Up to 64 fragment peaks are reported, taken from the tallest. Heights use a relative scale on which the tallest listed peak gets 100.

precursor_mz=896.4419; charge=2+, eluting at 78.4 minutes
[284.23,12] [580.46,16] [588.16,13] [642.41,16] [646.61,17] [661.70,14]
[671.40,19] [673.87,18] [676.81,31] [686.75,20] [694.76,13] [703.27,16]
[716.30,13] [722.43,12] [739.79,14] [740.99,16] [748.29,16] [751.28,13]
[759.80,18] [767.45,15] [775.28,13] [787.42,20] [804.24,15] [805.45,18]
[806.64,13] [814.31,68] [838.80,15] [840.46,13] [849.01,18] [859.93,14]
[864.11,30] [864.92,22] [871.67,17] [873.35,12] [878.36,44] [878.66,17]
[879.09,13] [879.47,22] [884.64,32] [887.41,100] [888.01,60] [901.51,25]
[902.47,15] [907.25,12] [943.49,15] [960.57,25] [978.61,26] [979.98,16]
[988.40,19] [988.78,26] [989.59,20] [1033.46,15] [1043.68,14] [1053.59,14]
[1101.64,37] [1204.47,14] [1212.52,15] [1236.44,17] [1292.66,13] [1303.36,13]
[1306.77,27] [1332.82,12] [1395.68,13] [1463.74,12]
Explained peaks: 588.16 y5; 787.42 b7-NH3; 804.24 b7; 814.31 y7; 873.35 b8-H2O; 887.41 precursor-H2O(2+); 901.51 y8; 902.47 y8 iso1; 960.57 b9-H2O; 978.61 b9; 988.78 y9; 989.59 y9 iso1; 1101.64 y10; 1204.47 b11; 1463.74 y13
Shortlist:
  QAESFQISSPEVNVTR (confidence 0.90)
Modifications: none; Molecular formula: C76H122N22O28; Precursor error: -5.9 ppm; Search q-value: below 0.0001; Source protein: ubiquitinyl hydrolase 1 (AB1Y20_019635, A0AB34JUM4); Position in protein: 987-1002; Species: Prymnesium parvum; Neutral mass: 1790.869 Da

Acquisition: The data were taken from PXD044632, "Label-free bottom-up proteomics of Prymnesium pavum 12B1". Sampled organism(s): Prymnesium parvum. Conditions of this sample: strain: 12B1; material: lyophilized cell pellet; extract: tryptic peptides (urea/SDS lysate). Digest: trypsin. Fragmentation: CID; instrument: Orbitrap Fusion. Fragment tolerance: 0.5 m/z.